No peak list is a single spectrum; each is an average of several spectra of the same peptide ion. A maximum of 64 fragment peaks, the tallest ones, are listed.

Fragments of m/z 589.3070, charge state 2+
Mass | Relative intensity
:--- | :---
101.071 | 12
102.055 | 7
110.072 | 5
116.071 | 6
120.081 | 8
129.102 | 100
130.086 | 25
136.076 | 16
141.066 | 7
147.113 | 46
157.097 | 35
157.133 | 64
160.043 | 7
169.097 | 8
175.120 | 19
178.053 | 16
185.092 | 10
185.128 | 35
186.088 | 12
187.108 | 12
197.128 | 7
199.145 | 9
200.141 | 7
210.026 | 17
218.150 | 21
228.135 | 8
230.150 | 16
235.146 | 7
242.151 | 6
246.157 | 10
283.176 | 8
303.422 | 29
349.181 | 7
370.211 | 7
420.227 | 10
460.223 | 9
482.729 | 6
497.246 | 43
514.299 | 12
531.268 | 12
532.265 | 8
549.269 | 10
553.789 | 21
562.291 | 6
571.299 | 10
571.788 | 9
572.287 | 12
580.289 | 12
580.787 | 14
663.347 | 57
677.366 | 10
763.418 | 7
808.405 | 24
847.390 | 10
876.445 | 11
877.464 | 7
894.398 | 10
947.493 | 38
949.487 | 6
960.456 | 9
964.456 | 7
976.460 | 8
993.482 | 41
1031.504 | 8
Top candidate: ALGQMKEMAAK (confident)
Mods: none; Share of listed intensity explained: 51%; Backbone bonds with an ion: 9 of 10; Source protein: Formate acetyltransferase 1 (pflB, P09373); Position in protein: 230-240; Order taken from the database: M8-A9
Annotated peaks: 147.113 -> y1, 218.150 -> y2, 420.227 -> y4, 549.269 -> y5, 677.366 -> y6, 808.405 -> y7, 993.482 -> y9, 497.246 -> y9^2+, 553.789 -> y10^2+, 185.128 -> b2, 242.151 -> b3, 370.211 -> b4, 960.456 -> b9, 1031.504 -> b10, 129.102 -> y1-18, 130.086 -> y1-17, 200.141 -> y2-18, 460.223 -> y8-17^2+, 976.460 -> y9-17, 157.133 -> a2, 186.088 -> int(GQ), 101.071 -> immonium Q, 102.055 -> immonium E

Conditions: Taxon: Escherichia coli. Ion dissociation was performed by HCD.